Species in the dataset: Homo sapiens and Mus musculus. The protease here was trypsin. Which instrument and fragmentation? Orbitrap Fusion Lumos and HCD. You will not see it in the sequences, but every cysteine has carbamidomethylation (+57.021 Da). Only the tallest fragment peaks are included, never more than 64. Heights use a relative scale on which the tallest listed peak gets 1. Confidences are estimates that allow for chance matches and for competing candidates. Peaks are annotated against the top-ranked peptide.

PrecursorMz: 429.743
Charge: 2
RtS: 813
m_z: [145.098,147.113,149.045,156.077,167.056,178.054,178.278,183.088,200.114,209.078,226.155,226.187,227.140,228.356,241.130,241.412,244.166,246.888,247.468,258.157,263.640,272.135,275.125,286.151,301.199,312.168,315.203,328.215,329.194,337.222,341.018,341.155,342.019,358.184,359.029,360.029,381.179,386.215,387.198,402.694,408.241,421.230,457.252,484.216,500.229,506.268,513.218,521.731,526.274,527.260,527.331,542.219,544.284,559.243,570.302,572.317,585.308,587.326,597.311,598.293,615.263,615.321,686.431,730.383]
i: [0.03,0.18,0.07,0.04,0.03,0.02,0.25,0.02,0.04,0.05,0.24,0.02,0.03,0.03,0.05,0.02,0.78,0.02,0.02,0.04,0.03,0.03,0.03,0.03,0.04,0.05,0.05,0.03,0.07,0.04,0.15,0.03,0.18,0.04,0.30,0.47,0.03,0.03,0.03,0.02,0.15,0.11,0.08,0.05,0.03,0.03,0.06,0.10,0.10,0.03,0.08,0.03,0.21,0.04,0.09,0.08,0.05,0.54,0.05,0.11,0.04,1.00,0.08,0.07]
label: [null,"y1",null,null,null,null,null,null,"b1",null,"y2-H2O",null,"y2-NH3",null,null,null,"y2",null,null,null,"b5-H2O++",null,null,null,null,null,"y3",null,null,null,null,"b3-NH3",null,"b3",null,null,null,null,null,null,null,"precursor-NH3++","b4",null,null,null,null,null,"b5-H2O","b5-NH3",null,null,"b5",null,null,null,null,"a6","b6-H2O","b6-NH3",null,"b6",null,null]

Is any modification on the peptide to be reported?
Yes. Modification entry: carbamylation on the N-terminus.

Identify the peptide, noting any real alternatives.
1) (carb)-RSAVSAPK (confidence 0.85)

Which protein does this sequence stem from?
Tyrosine-protein phosphatase non-receptor type 13 (PTPN13, Q12923, Homo sapiens), residues 1975 to 1982.

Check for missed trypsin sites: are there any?
Cleavage was missed after R1, for a total of 1.